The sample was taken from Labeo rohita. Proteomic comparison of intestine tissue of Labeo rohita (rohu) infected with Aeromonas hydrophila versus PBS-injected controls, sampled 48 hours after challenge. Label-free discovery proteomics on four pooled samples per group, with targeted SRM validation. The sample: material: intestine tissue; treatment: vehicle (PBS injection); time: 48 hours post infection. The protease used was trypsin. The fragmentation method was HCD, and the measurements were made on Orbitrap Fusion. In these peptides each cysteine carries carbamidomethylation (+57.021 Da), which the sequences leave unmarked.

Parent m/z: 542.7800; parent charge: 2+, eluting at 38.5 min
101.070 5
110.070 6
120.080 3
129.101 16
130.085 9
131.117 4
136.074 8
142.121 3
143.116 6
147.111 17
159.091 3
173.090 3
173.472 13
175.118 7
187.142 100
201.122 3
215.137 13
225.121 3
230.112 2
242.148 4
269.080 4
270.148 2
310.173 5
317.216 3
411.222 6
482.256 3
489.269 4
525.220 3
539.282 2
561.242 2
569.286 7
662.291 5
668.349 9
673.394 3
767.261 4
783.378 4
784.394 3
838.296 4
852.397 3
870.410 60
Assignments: 147.111 is y_1, 310.173 is y_2, 411.222 is y_3, 482.256 is y_4, 569.286 is y_5, 668.349 is y_6, 783.378 is y_7, 870.410 is y_8, 215.137 is b_2, 129.101 is y_1-18, 130.085 is y_1-17, 852.397 is y_8-18, 187.142 is a_2, 173.090 is int AT, 201.122 is int IS, 136.074 is immonium Y
Candidates, best first:
#1 TISDVSATYK, probability 99%
Chemical formula: C47H77N11O18
Calculated monoisotopic mass: 1083.5448 Da
Precursor error: +0.6 ppm
Observed mass: 1083.545 Da